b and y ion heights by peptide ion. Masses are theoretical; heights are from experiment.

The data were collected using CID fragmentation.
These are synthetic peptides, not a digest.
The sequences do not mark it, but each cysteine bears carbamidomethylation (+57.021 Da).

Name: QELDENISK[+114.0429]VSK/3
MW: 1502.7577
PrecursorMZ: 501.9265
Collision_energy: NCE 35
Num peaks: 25
147.113 30 y1+
234.145 150 y2+
258.108 30 b2+
288.179 30 y4++
331.695 330 y5++
333.213 200 y3+
371.193 20 b3+
388.237 180 y6++
445.259 200 y7++
486.219 70 b4+
509.780 130 y8++
567.293 819 y9++
575.351 180 y4+
586.283 20 b9++
615.262 390 b5+
623.836 659 y10++
635.817 20 b10++
662.383 999 y5+
679.333 50 b11++
688.357 30 y11++
729.305 240 b6+
775.467 80 y6+
842.389 40 b7+
889.510 10 y7+
929.421 10 b8+

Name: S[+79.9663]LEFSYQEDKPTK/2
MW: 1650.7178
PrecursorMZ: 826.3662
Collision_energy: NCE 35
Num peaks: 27
248.160 40 y2+
281.090 90 b2+
345.213 509 y3+
410.132 200 b3+
473.308 739 y4+
504.753 20 y8++
548.269 60 y9++
557.201 20 b4+
588.335 160 y5+
621.804 999 y10++
644.233 30 b5+
654.263 20 b10++
686.325 999 y11++
717.378 180 y6+
742.867 819 y12++
753.313 30 b12++
807.296 50 b6+
845.436 180 y7+
935.355 40 b7+
1008.500 210 y8+
1064.397 60 b8+
1095.532 529 y9+
1179.424 190 b9+
1242.600 470 y10+
1307.519 80 b10+
1371.643 40 y11+
1505.620 30 b12+

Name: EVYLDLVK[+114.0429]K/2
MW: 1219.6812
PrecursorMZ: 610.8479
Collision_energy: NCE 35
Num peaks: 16
229.118 120 b2+
389.251 470 y2+
392.182 330 b3+
415.261 50 y6++
488.319 500 y3+
496.792 709 y7++
505.266 100 b4+
546.327 60 y8++
601.403 20 y4+
620.293 60 b5+
716.430 999 y5+
733.377 110 b6+
829.514 440 y6+
832.445 160 b7+
992.578 529 y7+
1074.583 150 b8+

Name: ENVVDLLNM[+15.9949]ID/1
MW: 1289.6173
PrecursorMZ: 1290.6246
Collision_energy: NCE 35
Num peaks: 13
508.207 70 y4+
557.257 30 b5+
621.291 130 y5+
670.341 70 b6+
734.375 110 y6+
783.425 120 b7+
849.402 130 y7+
897.468 150 b8+
948.471 60 y8+
1044.503 519 b9+
1047.539 20 y9+
1157.587 999 b10+
1161.582 20 y10+

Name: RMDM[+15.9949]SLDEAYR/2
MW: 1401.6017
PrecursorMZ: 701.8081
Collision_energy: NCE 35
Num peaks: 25
288.149 30 b2+
338.182 10 y2+
375.667 50 b6++
403.176 460 b3+
409.219 250 y3+
427.206 10 y7++
433.181 10 b7++
500.724 50 y8++
533.221 10 b9++
538.262 999 y4+
550.211 20 b4+
614.752 30 b10++
623.758 10 y10++
637.243 100 b5+
653.289 70 y5+
750.327 50 b6+
766.373 30 y6+
853.405 50 y7+
865.354 779 b7+
994.397 210 b8+
1000.440 390 y8+
1065.434 90 b9+
1115.467 30 y9+
1228.497 130 b10+
1246.508 50 y10+

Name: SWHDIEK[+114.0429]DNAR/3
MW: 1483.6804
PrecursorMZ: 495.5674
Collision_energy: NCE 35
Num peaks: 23
175.119 20 y1+
246.156 150 y2+
263.606 10 b4++
274.119 130 b2+
359.186 250 y5++
360.199 200 y3+
384.669 20 b6++
411.178 60 b3+
423.707 60 y6++
475.226 440 y4+
480.249 270 y7++
505.738 110 b7++
526.204 200 b4+
537.762 90 y8++
563.252 90 b8++
606.292 999 y9++
620.273 20 b9++
639.289 90 b5+
655.792 20 b10++
699.331 20 y10++
717.364 90 y5+
768.331 150 b6+
846.406 20 y6+

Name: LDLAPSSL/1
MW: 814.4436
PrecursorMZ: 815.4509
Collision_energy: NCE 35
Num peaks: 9
306.166 10 y3+
342.202 10 b3+
403.219 999 y4+
413.239 40 b4+
474.256 90 y5+
510.292 20 b5+
587.340 40 y6+
597.324 30 b6+
684.356 160 b7+

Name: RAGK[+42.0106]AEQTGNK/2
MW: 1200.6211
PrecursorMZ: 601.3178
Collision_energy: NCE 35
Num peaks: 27
228.146 40 b2+
261.156 140 y2+
274.145 20 y5++
285.167 20 b3+
318.177 240 y3+
328.180 40 b6++
374.185 60 y7++
419.225 230 y4+
442.733 140 b8++
455.272 190 b4+
459.238 10 y8++
471.244 40 b9++
487.749 80 y9++
523.267 140 y10++
526.310 250 b5+
528.265 150 b10++
547.283 240 y5+
655.352 999 b6+
676.326 90 y6+
747.363 70 y7+
783.411 689 b7+
884.458 579 b8+
917.469 30 y8+
941.480 290 b9+
974.490 30 y9+
1045.527 60 y10+
1055.523 739 b10+

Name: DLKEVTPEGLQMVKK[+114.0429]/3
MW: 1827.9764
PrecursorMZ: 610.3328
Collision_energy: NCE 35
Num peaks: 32
229.118 10 b2+
261.156 70 y1+
310.183 10 y4++
357.213 20 b3+
374.213 40 y5++
389.251 70 y2+
430.755 30 y6++
456.737 30 b8++
459.265 80 y7++
485.248 40 b9++
486.256 20 b4+
488.319 150 y3+
523.787 20 y8++
541.790 90 b10++
572.313 999 y9++
585.324 120 b5+
619.360 190 y4+
622.837 80 y10++
671.340 50 b12++
672.371 20 y11++
686.372 180 b6+
720.874 30 b13++
736.893 70 y12++
747.418 180 y5+
784.921 110 b14++
800.940 70 y13++
857.482 70 y14++
860.502 10 y6+
912.467 50 b8+
917.524 40 y7+
969.489 90 b9+
1082.573 30 b10+

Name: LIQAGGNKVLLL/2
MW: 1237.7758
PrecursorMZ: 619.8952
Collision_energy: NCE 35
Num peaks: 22
227.175 50 b2+
245.186 150 y2+
355.234 60 b3+
358.270 40 y3+
426.271 40 b4+
441.264 50 b9++
457.338 10 y4+
483.293 10 b5+
497.806 500 b10++
506.811 80 y10++
540.314 160 b6+
554.348 999 b11++
563.353 20 y11++
654.357 30 b7+
756.498 30 y7+
782.452 40 b8+
813.519 70 y8+
881.520 200 b9+
884.556 50 y9+
994.604 450 b10+
1012.615 20 y10+
1107.688 30 b11+

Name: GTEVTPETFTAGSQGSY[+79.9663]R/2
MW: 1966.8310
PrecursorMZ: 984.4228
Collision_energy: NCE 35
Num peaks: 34
387.187 30 b4+
418.149 10 y2+
488.235 130 b5+
503.703 20 y9++
505.181 20 y3+
562.202 80 y4+
585.288 10 b6+
690.261 10 y5+
692.282 10 y12++
714.330 30 b7+
740.809 370 y13++
777.293 80 y6+
791.333 280 y14++
815.378 50 b8+
834.314 280 y7+
840.867 120 y15++
905.351 360 y8+
955.912 80 y17++
962.447 150 b9+
1006.399 220 y9+
1063.494 60 b10+
1134.531 90 b11+
1153.467 130 y10+
1191.553 40 b12+
1254.515 130 y11+
1278.585 30 b13+
1383.558 30 y12+
1406.643 40 b14+
1463.665 60 b15+
1480.610 999 y13+
1550.697 20 b16+
1581.658 180 y14+
1680.727 10 y15+
1793.727 20 b17+

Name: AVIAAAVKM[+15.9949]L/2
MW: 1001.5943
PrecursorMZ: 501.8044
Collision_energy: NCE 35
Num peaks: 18
171.113 50 b2+
279.137 270 y2+
284.197 120 b3+
355.234 120 b4+
362.739 40 b8++
407.232 270 y3+
416.752 230 y8++
426.271 210 b5+
436.257 999 b9++
466.286 20 y9++
506.301 30 y4+
577.338 280 y5+
596.377 430 b7+
648.375 260 y6+
719.412 230 y7+
724.472 280 b8+
832.496 150 y8+
871.507 410 b9+

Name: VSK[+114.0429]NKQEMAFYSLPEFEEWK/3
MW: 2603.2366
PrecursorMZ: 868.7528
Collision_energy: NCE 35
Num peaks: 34
333.192 10 y2+
462.235 20 y3+
482.724 30 y7++
530.266 10 b8++
539.266 10 y8++
565.785 40 b9++
582.782 10 y9++
591.277 30 y4+
639.319 110 b10++
664.314 20 y10++
671.383 30 b5+
720.851 240 b11++
737.848 20 y11++
738.346 40 y5+
764.367 260 b12++
799.442 20 b6+
820.909 599 b13++
838.887 20 y13++
903.408 20 y14++
928.485 20 b7+
933.956 20 b15++
964.441 999 y7+
1007.491 50 b16++
1031.485 20 y16++
1059.525 20 b8+
1072.012 30 b17++
1077.525 100 y8+
1130.562 30 b9+
1136.533 90 b18++
1164.557 170 y9+
1229.573 70 b19++
1277.631 20 b10+
1327.620 60 y10+
1474.689 20 y11+